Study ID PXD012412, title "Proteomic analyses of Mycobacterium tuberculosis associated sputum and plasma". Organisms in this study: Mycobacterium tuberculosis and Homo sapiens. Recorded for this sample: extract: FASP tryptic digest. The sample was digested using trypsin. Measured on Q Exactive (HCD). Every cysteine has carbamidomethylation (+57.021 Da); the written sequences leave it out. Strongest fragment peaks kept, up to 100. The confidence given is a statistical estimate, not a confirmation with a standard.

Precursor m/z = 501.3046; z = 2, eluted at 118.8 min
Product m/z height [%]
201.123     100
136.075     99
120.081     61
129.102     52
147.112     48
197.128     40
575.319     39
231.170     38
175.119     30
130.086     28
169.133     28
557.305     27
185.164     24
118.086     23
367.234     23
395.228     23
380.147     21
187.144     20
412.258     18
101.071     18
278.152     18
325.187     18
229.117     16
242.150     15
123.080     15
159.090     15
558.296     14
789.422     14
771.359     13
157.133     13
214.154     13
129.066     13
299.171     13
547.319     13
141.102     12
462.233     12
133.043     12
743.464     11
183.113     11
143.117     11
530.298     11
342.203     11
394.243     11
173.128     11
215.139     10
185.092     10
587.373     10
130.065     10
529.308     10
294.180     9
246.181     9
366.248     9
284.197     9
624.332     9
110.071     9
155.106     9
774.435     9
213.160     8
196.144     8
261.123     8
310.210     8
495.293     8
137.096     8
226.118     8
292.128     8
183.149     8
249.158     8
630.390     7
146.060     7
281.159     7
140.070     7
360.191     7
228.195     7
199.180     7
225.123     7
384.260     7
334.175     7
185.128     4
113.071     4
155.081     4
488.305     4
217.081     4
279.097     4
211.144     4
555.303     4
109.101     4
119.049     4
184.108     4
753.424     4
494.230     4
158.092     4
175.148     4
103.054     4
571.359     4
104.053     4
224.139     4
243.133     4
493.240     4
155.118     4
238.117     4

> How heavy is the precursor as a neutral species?
From (m/z − 1.00728) × 2 we get 1000.595 Da.

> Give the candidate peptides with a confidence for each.
QIGLYPVLV
ID confidence: very high, 99%

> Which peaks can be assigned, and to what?
101.071 = a1+, 118.086 = y1+, 136.075 = imm. Y, 213.160 = y2-H2O+, 214.154 = a2+, 224.139 = b2-H2O+, 225.123 = b2-NH3+, 231.170 = y2+, 242.150 = b2+, 281.159 = b3-H2O+, 284.197 = internal IGL, 299.171 = b3+, 310.210 = internal PVL, 334.175 = internal GLY, 360.191 = internal YPV, 384.260 = a4+, 394.243 = b4-H2O+, 395.228 = b4-NH3+, 412.258 = b4+, 557.305 = b5-H2O+, 558.296 = b5-NH3+, 575.319 = b5+, 753.424 = b7-H2O+

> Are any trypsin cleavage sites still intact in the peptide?
No.

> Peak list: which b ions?
b2, b3, b4 and b5.

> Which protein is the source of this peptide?
Polymeric immunoglobulin receptor (PIGR, P01833, Homo sapiens), residues 168 to 176.

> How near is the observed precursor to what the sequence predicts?
The theoretical value, m/z 501.3051, yields a relative error of -1.1 ppm.